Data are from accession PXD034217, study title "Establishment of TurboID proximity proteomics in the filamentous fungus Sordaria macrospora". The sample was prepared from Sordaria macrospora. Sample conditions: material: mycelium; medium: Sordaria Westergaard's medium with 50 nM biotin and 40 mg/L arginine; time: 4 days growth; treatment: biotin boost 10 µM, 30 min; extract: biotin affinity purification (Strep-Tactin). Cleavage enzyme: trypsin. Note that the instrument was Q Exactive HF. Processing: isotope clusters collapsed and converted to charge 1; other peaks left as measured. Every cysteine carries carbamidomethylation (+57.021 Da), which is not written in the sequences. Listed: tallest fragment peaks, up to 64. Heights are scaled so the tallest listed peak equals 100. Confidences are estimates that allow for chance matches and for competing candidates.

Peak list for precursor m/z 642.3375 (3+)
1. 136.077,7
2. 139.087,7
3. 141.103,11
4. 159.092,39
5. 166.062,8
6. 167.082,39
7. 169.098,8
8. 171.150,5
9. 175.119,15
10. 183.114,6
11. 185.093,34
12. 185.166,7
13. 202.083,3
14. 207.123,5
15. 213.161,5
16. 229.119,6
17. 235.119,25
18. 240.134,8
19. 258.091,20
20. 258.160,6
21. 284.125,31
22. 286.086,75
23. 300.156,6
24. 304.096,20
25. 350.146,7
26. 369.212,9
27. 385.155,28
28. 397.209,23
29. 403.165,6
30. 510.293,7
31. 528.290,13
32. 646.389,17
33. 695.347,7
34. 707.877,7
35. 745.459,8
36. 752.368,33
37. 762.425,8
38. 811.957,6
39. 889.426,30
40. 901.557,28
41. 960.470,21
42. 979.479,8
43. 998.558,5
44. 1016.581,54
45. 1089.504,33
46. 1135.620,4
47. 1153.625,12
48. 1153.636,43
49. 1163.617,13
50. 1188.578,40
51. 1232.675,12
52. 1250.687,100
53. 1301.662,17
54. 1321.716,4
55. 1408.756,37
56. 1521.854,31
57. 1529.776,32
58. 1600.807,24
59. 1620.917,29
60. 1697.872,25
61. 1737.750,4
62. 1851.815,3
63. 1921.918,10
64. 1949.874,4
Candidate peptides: {"AGVPADLIVEAHGSFASQR": 0.99}
Modifications: none; Molecular formula: C84H133N25O27; Precursor error: +5.4 ppm; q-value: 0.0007; Protein match: NAD-dependent protein deacetylase (SMACR_01219, A0A8S8ZNY2); Position in protein: 134-152; Taxon: Sordaria macrospora; Order not shown by the fragments: A1-V3, S14-Q18
Annotated peaks: 175.119 -> y1 +R, 695.347 -> y6, 752.368 -> y7 +G, 889.426 -> y8 +H, 960.470 -> y9 +A, 1089.504 -> y10 +E, 1188.578 -> y11 +V, 1301.662 -> y12 +I, 707.877 -> y13(2+) +L, 1529.776 -> y14 +D, 1600.807 -> y15 +A, 1697.872 -> y16 +P, 284.125 -> internal PAD, 300.156 -> internal ADL, 397.209 -> internal PADL, 510.293 -> internal PADLI